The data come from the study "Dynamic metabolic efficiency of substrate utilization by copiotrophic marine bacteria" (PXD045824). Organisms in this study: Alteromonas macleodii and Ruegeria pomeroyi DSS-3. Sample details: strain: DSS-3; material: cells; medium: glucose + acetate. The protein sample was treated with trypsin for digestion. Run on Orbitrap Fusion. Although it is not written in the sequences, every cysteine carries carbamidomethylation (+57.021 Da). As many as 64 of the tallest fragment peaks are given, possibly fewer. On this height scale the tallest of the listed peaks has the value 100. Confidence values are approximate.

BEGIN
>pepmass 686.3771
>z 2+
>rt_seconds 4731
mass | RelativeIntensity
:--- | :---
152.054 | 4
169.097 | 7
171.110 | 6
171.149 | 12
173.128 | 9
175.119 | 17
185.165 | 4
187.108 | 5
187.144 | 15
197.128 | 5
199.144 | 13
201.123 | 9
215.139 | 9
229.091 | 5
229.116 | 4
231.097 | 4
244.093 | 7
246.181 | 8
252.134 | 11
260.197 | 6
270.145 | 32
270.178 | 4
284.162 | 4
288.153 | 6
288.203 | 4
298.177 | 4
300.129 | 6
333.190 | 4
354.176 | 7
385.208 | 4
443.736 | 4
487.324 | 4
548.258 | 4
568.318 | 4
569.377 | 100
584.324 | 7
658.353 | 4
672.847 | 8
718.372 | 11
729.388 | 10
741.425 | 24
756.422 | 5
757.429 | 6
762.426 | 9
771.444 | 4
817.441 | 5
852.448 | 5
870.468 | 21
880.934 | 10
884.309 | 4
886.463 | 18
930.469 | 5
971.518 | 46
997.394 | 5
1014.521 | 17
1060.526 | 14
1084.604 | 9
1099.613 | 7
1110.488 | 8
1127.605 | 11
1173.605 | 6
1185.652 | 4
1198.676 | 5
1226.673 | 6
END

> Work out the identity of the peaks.
175.119 (y1), 288.203 (y2), 569.377 (y5), 741.425 (y7), 870.468 (y8), 971.518 (y9), 1084.604 (y10), 1185.652 (y11), 187.108 (b2), 288.153 (b3), 584.324 (y11-H2O++), 169.097 (b2-H2O), 270.145 (b3-H2O), 187.144 (int(TL-CO)), 197.128 (int(TL-H2O)), 215.139 (int(TL)), 231.097 (int(TE))

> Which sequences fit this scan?
1. VSTLTEGDPALLR	confident, 99%

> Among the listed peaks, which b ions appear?
b2 and b3.

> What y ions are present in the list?
y1, y2, y5, y7, y8, y9, y10 and y11.

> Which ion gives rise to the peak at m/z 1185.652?
Peak at m/z 1185.652, assigned y11: the last 11 residues (TLTEGDPALLR), charge 1+.

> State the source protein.
Oxidoreductase, FAD-binding protein (SPOA0209, Q5LL20, Ruegeria pomeroyi), residues 217 to 229.